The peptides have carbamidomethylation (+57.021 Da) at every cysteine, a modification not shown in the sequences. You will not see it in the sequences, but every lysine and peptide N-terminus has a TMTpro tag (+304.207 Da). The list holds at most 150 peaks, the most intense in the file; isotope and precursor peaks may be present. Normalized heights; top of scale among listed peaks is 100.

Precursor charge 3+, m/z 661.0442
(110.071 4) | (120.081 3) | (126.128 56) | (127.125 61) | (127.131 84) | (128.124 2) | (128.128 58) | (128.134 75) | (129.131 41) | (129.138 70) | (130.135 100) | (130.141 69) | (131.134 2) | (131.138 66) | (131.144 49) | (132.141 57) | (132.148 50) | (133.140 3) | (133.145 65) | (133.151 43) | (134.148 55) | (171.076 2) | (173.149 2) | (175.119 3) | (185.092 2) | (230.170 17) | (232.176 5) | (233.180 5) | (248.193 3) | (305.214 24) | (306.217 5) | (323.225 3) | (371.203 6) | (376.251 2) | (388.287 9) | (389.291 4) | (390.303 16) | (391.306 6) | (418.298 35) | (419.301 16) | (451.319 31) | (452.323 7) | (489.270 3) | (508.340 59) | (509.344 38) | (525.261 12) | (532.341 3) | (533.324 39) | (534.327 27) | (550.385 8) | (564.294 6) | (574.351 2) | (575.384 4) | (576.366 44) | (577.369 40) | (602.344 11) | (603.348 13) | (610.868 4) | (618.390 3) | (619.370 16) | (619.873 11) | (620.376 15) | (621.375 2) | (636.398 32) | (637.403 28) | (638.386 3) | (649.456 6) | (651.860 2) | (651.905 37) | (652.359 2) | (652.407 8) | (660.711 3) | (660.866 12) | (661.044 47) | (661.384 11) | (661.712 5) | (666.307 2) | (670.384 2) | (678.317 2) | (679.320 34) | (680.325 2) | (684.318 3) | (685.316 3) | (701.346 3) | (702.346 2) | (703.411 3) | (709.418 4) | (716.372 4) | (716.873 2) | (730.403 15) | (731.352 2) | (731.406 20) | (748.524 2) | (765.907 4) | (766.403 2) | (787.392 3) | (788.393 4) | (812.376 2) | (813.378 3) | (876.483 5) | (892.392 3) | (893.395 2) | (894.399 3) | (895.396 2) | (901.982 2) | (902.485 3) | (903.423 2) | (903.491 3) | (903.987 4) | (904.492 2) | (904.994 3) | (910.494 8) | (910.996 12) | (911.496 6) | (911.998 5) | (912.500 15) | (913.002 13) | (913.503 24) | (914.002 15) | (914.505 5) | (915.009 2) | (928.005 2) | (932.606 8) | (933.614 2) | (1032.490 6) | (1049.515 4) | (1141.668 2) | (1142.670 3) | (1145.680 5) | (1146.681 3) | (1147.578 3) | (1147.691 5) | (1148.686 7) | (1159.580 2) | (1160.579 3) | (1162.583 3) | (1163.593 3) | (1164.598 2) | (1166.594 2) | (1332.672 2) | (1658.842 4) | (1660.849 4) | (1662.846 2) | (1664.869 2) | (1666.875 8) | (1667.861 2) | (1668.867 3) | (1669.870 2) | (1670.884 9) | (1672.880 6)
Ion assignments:
| m/z | ion |
|---|---|
| 126.128 | reporter ion |
| 127.125 | reporter ion |
| 127.131 | reporter ion |
| 128.124 | reporter ion |
| 128.128 | reporter ion |
| 128.134 | reporter ion |
| 129.131 | reporter ion |
| 129.138 | reporter ion |
| 130.135 | reporter ion |
| 130.141 | reporter ion |
| 131.134 | reporter ion |
| 131.138 | reporter ion |
| 131.144 | reporter ion |
| 132.141 | reporter ion |
| 132.148 | reporter ion |
| 133.140 | reporter ion |
| 133.145 | reporter ion |
| 133.151 | reporter ion |
| 134.148 | reporter ion |
| 305.214 | whole tag |
| 306.217 | whole tag iso1 |
| 371.203 | int DVR |
| 451.319 | y1 |
| 452.323 | y1 iso1 |
| 525.261 | b7^2 |
| 550.385 | y2 |
| 564.294 | b3 |
| 649.456 | y3 |
| 651.905 | y9^2 |
| 652.407 | y9^2 iso1 |
| 661.044 | precursor^3 |
| 661.384 | precursor^3 iso1 |
| 679.320 | b4 |
| 680.325 | b4 iso1 |
| 709.418 | y10^2 |
| 716.372 | b11^2 |
| 716.873 | b11^2 iso1 |
| 748.524 | y4 |
| 765.907 | b12^2 |
| 766.403 | b12^2 iso1 |
| 932.606 | y6 |
| 933.614 | y6 iso1 |
| 1032.490 | b7-NH3 |
| 1049.515 | b7 |
| 1332.672 | b10 |
Putative peptide: SGDDVRN[+0.9840]PSVVVK
Certainty: 99%
Elemental formula: C73[13C]14H147N19[15N]4O28
Monoisotopic mass: 1980.1137 Da
Mass error: -1.5 ppm
Intensity explained: 60%
Bonds covered: 7 of 12
Taxon: Homo sapiens
Measured neutral mass: 1980.111 Da
Stretches of unproven order: S1-D3, V5-N7, P8-S9

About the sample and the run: The sample was prepared from Homo sapiens. The peptides come from proteins digested with trypsin. Fragmentation: HCD; instrument: Orbitrap Exploris 480.